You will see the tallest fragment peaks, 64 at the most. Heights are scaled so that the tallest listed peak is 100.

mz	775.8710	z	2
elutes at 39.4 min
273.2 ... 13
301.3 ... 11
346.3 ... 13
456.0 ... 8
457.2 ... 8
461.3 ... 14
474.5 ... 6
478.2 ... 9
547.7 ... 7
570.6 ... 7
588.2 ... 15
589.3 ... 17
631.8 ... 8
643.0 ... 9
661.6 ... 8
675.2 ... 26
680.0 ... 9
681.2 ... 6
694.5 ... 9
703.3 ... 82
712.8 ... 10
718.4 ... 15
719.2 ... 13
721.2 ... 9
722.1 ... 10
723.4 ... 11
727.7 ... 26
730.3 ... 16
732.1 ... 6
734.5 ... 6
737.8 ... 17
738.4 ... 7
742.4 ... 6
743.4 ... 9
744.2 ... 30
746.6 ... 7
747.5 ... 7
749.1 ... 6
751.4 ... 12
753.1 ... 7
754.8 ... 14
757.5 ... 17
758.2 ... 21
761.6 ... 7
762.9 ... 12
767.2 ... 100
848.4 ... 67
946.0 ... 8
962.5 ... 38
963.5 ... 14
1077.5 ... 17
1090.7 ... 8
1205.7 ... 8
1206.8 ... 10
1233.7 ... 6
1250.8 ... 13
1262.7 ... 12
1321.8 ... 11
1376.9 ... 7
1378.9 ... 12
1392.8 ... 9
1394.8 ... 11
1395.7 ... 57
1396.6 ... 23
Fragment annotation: y4 at 346.3 | y6 +NQ at 588.2 | y7 +Y at 751.4 | y8 +P at 848.4 | y9 +N at 962.5 | y10 +Q at 1090.7 | b1 +(+229.16)-A at 301.3 | b2 +C(+57.02) at 461.3 | b3 +Q at 589.3 | b4 +N at 703.3 | b6 +PY at 963.5 | b7 +N at 1077.5 | b8 +Q at 1205.7 | b9 +G at 1262.7 | y5-NH3 at 457.2 | y11-NH3 at 1233.7 | a1 at 273.2 | prec-H2O^2 at 767.2
Best candidate: (+229.16)-AC(+57.02)QNPYNQGGGR [99%]
Mods: a TMT 6/10/11-plex tag on the N-terminus and carbamidomethylation on C2
Elemental formula: C60[13C]4H100N21[15N]O21S
Monoisotopic mass: 1549.7259 Da
Explained intensity: 45%
Backbone bonds with an ion: 9 of 11
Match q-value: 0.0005
Protein: AAA ATPase midasin (PAPYR_4090, A0ABQ8UKG5)
Precursor neutral mass: 1549.727 Da
Termini: one end was not made by the enzyme

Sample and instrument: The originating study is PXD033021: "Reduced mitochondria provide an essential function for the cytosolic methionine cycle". The sample originates from Paratrimastix pyriformis. Sample details: material: cells; tmt channels: differential centrifugation subcellular fractions (LOPIT). Digestion: trypsin. Instrument: Orbitrap Fusion (fragmentation by CID). Fragment masses are of low resolution, good to about 0.5 m/z.